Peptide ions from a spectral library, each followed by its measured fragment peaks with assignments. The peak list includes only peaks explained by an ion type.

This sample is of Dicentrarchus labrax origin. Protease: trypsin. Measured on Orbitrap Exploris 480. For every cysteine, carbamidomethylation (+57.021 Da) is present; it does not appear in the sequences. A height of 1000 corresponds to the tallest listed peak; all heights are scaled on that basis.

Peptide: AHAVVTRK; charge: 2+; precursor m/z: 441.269
129.1024(21) [y1-H2O]
147.1131(11) [y1]
181.1086(271) [a2]
209.1035(1000) [b2]
262.1294(26) [b3-H2O]
280.1407(267) [b3]
308.1726(11) [internal-HAV]
351.2143(14) [a4]
359.7035(58) [b7-NH3(2+)]
368.2173(24) [b7(2+)]
379.2091(43) [b4]
387.2357(16) [y3-NH3]
396.7469(17) [y7-H2O(2+)]
397.2397(12) [y7-NH3(2+)]
404.2622(40) [y3]
405.7510(346) [y7(2+)]
432.2653(13) [precursor-H2O(2+)]
432.7581(21) [precursor-NH3(2+)]
478.2776(10) [b5]
486.3079(14) [y4-NH3]
503.3304(144) [y4]
585.3732(14) [y5-NH3]
602.3992(321) [y5]
655.4282(19) [y6-H2O]
656.4119(50) [y6-NH3]
673.4362(973) [y6]
810.4931(12) [y7]
Confidence: confident, 99%